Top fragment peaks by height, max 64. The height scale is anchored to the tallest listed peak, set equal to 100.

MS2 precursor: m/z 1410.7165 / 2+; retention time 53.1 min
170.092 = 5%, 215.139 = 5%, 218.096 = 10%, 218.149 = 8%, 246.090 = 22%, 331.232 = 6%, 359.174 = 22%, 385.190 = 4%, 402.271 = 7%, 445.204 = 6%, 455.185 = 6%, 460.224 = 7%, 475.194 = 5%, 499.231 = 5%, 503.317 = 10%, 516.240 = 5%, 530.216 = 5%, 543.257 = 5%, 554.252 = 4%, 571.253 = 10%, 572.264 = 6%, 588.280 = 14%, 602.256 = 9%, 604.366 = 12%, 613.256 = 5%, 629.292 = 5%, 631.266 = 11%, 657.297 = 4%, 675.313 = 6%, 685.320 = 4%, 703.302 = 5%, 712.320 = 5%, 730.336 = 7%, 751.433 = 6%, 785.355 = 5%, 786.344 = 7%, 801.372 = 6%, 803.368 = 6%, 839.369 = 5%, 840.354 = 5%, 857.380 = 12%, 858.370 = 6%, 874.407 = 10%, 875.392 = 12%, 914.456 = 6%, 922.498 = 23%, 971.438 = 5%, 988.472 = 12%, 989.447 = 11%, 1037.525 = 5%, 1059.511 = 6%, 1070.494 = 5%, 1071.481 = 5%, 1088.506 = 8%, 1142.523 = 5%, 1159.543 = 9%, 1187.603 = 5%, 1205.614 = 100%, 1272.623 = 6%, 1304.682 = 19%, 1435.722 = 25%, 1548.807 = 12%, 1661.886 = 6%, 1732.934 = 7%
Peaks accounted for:
mz,ion
215.14,IT internal
218.10,a2
218.15,y2
246.09,b2
331.23,y3
359.17,b3
402.27,y4
455.19,PADGN internal
460.22,b4
499.23,b5-H2O
503.32,y5
571.25,b6-NH3
588.28,b6
602.26,PADGNF internal
604.37,y6
657.30,b7-H2O
675.31,b7
751.43,y7
785.36,b8-H2O
786.34,b8-NH3
803.37,b8
857.38,b9-NH3
874.41,b9
922.50,y9
1037.53,y10
1070.49,b11-H2O
1071.48,b11-NH3
1088.51,b11
1142.52,b12-NH3
1159.54,b12
1187.60,y12-H2O
1205.61,y12
1272.62,b13
1304.68,y13
1435.72,y14
1548.81,y15
1661.89,y16
1732.93,y17
First choice: NMITGASQADVALIMVPADGNFTTAIAK
Confidence in the match: almost certain, 99%
Not ruled out: -
Modified residues: none; Theoretical neutral mass: 2819.4198 Da; Mass error: -0.5 ppm; Intensity explained: 73%; Bonds covered: 21 of 27; Residues the ladder does not order: N1-M2, G5-A6, D10-V11, P17-A18, G20-N21, A27-K28

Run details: Sample from Prorocentrum donghaiense. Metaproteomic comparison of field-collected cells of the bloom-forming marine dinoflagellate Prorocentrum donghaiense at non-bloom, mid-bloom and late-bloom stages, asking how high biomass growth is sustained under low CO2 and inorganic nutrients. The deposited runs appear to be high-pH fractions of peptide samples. Sample conditions: material: cells (field phytoplankton); setting: coastal sea, dinoflagellate bloom area; extract: tryptic peptides, high-pH reversed-phase fraction. Proteins were cut into peptides with trypsin. How were the spectra acquired? On Q Exactive HF, using HCD.